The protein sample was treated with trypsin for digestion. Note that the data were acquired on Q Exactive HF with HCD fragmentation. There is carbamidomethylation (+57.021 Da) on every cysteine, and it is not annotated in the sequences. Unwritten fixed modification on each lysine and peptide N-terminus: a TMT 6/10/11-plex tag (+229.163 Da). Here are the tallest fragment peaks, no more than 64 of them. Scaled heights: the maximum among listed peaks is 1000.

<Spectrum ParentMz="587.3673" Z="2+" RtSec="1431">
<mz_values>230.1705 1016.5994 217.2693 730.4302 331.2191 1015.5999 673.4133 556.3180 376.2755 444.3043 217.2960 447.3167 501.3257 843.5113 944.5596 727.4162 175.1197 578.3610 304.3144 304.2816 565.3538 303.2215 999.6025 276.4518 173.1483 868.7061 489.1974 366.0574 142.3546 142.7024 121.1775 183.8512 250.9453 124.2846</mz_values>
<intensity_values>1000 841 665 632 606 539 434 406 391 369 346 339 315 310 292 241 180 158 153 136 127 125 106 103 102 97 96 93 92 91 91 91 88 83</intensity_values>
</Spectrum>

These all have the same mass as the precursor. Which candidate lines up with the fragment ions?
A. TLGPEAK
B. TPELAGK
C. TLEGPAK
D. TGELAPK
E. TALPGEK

TLGPEAK (A).

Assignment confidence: very high, 98%
Fragment assignments:
mz,ion
230.1705,tag ion
730.4302,y5
331.2191,b1
673.4133,y4
376.2755,y1
444.3043,b2
447.3167,y2
501.3257,b3
843.5113,y6
727.4162,b5
578.3610,p-H2O(2+)
303.2215,a1